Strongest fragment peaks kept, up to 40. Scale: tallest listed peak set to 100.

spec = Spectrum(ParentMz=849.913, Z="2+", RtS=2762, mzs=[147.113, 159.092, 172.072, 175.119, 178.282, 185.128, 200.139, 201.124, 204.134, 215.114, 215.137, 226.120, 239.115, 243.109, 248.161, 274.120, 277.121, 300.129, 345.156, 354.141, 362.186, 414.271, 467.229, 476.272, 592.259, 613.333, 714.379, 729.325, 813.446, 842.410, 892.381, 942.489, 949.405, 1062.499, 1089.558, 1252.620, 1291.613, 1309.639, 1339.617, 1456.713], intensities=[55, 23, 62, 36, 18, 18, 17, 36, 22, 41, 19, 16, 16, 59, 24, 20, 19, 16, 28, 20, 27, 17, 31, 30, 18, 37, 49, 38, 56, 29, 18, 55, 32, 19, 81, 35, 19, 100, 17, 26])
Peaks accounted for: nothing assigned
Call: unknown
Neutral mass: 1697.811 Da

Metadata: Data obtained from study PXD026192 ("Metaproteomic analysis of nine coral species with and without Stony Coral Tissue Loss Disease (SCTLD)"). Proteins were cut into peptides with trypsin. Measurements were performed with Orbitrap Fusion Lumos as the instrument.